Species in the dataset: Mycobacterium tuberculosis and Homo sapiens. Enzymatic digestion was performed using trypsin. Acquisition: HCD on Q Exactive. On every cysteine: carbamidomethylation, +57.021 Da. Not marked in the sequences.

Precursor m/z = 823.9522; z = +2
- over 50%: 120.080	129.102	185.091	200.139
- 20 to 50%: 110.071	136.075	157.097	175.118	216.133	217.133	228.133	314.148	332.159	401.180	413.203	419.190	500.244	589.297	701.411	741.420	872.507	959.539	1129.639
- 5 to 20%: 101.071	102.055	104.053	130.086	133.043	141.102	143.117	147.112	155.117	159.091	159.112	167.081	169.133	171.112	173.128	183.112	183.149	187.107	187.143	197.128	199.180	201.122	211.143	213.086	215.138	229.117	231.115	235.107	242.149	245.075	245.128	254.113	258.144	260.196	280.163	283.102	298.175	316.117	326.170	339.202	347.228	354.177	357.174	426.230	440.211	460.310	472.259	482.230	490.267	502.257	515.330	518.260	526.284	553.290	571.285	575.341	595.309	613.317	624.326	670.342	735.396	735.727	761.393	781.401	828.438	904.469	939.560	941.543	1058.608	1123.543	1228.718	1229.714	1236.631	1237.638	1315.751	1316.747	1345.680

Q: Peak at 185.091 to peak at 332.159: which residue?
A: The two peaks differ by 147.068; this matches phenylalanine (F), residue mass 147.068.

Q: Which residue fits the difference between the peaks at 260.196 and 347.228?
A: It works out to 87.032, which fits serine (S) (residue mass 87.032).

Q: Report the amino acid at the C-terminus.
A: It is leucine or isoleucine (L/I).

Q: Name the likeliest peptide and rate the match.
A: SPFSVAVSPSLDLSKI - very high, 99%

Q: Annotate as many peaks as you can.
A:
120.080: imm F
143.117: internal-VA-CO
157.097: a2
159.112: internal-SV-CO
167.081: b2-H2O
171.112: internal-VA
173.128: internal-SL-CO
183.112: internal-SL-H2O
185.091: b2
187.107: internal-SV
201.122: internal-SL
216.133: internal-SK
217.133: internal-PF-CO
229.117: internal-LD
235.107: internal-FS
245.128: internal-PF
258.144: internal-SVA
260.196: y2
280.163: internal-PSL-H2O
298.175: internal-PSL
314.148: b3-H2O
332.159: b3
347.228: y3
401.180: b4-H2O
413.203: internal-PSLD
419.190: b4
460.310: y4
490.267: a5
500.244: b5-H2O
518.260: b5
526.284: internal-PSLDL
571.285: b6-H2O
575.341: y5
589.297: b6
613.317: internal-PSLDLS
872.507: y8
959.539: y9
1058.608: y10
1129.639: y11
1228.718: y12
1229.714: y12 13C
1315.751: y13
1316.747: y13 13C

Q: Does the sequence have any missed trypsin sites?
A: No cut occurred after K15, so the count is 1.

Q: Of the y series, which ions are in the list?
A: y2, y3, y4, y5, y8, y9, y10, y11, y12 and y13.